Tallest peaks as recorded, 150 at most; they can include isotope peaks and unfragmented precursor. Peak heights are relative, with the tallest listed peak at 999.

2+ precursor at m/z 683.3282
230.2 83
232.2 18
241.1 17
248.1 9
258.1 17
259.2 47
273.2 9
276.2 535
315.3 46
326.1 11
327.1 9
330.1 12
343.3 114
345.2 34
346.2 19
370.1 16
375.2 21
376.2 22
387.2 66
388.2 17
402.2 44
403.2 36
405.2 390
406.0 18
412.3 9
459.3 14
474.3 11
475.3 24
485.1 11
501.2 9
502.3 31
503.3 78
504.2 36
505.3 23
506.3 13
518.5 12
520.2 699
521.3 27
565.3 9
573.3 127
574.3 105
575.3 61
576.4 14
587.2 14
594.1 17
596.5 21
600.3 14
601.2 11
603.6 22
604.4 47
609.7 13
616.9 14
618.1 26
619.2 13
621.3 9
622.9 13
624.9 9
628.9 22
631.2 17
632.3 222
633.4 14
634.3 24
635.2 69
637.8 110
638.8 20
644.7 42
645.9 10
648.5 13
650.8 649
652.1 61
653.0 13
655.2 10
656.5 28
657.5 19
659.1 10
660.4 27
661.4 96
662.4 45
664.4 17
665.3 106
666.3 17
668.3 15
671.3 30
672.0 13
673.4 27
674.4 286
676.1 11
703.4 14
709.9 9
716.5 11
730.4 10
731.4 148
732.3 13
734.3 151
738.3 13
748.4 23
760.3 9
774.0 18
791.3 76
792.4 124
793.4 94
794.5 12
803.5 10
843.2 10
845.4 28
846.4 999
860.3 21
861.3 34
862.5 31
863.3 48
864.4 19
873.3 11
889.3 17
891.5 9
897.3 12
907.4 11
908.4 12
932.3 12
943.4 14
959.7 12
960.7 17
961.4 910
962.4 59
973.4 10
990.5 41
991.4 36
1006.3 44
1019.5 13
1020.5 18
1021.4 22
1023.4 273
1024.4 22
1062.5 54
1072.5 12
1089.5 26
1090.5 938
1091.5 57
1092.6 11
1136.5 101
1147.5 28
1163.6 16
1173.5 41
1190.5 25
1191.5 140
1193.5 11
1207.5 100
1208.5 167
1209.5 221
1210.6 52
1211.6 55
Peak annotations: y(2) at 276.2, y(3) at 405.2, y(4) at 520.2, y(5) at 635.2, y(6) at 734.3, y(7) at 863.3, y(8) at 1023.4, b(1) at 343.3, b(3) at 632.3, b(4) at 731.4, b(5) at 846.4, b(6) at 961.4, b(7) at 1090.5, b(8) at 1191.5, y(2)-NH3 at 259.2, y(3)-H2O at 387.2, y(4)-H2O at 502.3, y(7)-H2O at 845.4, y(8)-NH3 at 1006.3, b(8)-H2O at 1173.5, a(1) at 315.3, a(2) at 475.3, a(3) at 604.4, a(7) at 1062.5, precursor-H2O++ at 674.4, y(3) isotope at 406.0, y(4) isotope at 521.3, b(3) isotope at 633.4, b(4) isotope at 732.3, y(7) isotope at 864.4, b(6) isotope at 962.4, y(8) isotope at 1024.4, b(7) isotope at 1091.5
Proposed peptide: [TMT6plex]-IC[Carbamidomethyl]EVDDETR, 99%
PTMs: a TMT 6/10/11-plex tag on the N-terminus and carbamidomethylation on C2
Backbone bonds with an ion: 8 of 8
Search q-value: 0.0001
Species: Rattus norvegicus
Precursor neutral mass: 1364.642 Da

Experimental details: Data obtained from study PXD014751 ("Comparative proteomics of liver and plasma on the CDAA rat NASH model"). Organism: Rattus norvegicus. Recorded for this sample: strain: Han Wistar (RjHan:WI); time: 12 weeks on diet; diet: CDAA and CSAA animals mixed in one TMT plex. The proteins underwent trypsin digestion. Acquisition details: instrument Orbitrap Fusion Lumos, fragmentation CID. Fragment tolerance: 0.5 m/z.